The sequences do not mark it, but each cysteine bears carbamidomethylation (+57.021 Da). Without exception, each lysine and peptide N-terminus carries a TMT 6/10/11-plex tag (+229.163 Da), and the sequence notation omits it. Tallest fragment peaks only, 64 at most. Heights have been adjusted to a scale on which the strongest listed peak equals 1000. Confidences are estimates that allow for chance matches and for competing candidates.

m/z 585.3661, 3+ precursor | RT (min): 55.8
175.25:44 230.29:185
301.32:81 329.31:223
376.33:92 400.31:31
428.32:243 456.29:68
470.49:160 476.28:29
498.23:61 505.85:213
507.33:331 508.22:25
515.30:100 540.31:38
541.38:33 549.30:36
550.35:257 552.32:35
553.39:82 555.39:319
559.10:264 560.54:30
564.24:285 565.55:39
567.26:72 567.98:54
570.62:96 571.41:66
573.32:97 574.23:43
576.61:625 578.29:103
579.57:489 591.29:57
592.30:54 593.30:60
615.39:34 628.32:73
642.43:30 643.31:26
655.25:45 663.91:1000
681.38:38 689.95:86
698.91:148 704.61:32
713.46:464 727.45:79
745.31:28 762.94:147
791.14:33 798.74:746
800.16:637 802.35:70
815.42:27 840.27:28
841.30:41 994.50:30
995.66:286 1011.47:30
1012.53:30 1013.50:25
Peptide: VVPGYGHAVLRK
ID confidence: near certain
Modifications: only the fixed ones
Formula: C76[13C]8H138N20[15N]2O18
Theoretical neutral mass: 1753.0769 Da
Error: -0.2 ppm
Share of listed intensity explained: 39%
Bonds covered: 6 of 11
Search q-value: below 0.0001
Observed mass: 1753.076 Da
Fragment ions:
376.33 → y1
615.39 → y9++
663.91 → y10++
713.46 → y11++
329.31 → b1
428.32 → b2
470.49 → b7++
555.39 → b9++
689.95 → b11++
515.30 → y2-NH3
507.33 → b3-H2O
301.32 → a1
400.31 → a2
579.57 → prec-H2O+++
508.22 → b3-H2O 13C

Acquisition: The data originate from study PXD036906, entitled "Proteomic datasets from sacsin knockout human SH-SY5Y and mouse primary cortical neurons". The sample under study is from Mus musculus. Proteolytic enzyme: trypsin. Fragmentation by CID. The fragment scans are low resolution (about ±0.5 m/z).